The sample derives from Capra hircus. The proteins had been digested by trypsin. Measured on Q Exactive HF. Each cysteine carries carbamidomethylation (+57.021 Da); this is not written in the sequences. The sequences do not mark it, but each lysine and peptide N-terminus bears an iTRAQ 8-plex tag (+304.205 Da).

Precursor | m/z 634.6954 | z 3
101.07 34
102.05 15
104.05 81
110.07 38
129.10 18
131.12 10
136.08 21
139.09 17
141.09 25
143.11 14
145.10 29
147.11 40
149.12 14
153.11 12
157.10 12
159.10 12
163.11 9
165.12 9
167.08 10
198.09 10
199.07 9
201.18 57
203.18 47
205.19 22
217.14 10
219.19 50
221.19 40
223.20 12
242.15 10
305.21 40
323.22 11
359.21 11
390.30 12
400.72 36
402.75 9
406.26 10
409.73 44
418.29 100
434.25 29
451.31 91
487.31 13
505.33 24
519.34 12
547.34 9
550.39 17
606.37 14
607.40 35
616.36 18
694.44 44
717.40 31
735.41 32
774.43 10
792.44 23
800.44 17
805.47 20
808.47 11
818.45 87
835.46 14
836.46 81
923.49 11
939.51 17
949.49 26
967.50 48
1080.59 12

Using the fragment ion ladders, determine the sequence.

With m/z 634.6954 and charge 3+, the precursor has a neutral mass of 1901.064 Da.

Here is the y series, read from the C-terminus and starting from water plus a proton (19.018):
y1 451.31: +432.29 = K(+304.21)
y2 550.39: +99.08 = V
y3 607.40: +57.01 = G
y4 694.44: +87.04 = S
Step from the final y ion to the whole peptide (MH+): 1207.63 = a stretch that the mass alone does not identify

Take a proton (1.007) as the start and read the b series from the N-terminus:
b1 418.29: +417.28 = L/I with the terminal +304.21
b2 505.33: +87.04 = S
b4 735.41: +230.08 = a gap that may be E + T (this step gives no order)
b5 836.46: +101.05 = T
b6 967.50: +131.04 = M
b7 1080.59: +113.09 = L/I

The complement of y 694.44 lies 128.05 from b 1080.59: Q

What the steps support is LS(230.08 Da)TMLQSGVK; they leave the rest open. I and L are not distinguished.

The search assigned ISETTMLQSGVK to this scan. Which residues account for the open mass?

ET weighs 230.090, for the gap of 230.08.
Peptide mass: 1901.075 Da (calculated).

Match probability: 99%
Fragment assignments: 101.07: imm Q | 102.05: imm E | 104.05: imm M | 129.10: GV-28 internal | 157.10: GV internal | 242.15: LQ internal | 390.30: a1 | 402.75: y5-18^2+ | 418.29: b1 | 451.31: y1 | 487.31: b2-18 | 505.33: b2 | 550.39: y2 | 606.37: a3 | 607.40: y3 | 616.36: b3-18 | 694.44: y4 | 717.40: b4-18 | 735.41: b4 | 805.47: y5-17 | 808.47: a5 | 818.45: b5-18 | 836.46: b5 | 939.51: a6 | 949.49: b6-18 | 967.50: b6 | 1080.59: b7